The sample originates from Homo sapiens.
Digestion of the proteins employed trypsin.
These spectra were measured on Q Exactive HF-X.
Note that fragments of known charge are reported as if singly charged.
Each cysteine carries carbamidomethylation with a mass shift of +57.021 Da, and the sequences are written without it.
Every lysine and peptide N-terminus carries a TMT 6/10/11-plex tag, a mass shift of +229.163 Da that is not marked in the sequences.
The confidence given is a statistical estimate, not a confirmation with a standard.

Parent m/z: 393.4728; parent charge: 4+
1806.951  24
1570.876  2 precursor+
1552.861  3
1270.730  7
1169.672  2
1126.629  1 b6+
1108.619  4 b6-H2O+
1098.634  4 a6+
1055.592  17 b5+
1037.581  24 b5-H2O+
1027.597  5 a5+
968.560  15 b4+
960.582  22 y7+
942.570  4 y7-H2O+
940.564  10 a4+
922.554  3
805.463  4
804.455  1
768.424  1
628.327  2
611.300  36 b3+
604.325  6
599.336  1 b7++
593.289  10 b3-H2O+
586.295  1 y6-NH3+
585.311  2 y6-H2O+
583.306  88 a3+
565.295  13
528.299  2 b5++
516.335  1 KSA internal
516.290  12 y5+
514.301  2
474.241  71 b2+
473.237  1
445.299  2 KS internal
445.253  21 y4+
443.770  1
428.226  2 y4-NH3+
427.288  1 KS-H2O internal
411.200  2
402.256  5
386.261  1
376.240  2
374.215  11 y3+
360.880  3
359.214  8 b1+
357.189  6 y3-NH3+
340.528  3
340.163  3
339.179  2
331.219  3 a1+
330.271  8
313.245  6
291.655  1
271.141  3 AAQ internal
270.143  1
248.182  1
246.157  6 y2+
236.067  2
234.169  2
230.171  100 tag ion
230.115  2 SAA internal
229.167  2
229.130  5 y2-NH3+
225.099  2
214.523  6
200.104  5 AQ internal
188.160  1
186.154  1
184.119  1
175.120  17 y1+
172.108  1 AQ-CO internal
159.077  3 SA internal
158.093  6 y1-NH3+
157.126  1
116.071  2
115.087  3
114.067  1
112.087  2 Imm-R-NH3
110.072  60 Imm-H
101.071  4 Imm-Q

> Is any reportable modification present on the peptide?
Negative.

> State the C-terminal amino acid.
R = arginine.

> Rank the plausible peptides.
  EDHKSAAQAR (prob. 99%)

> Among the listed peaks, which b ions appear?
b1, b2, b3, b4, b5, b6 and b7.

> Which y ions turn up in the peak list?
y1, y2, y3, y4, y5 and y7.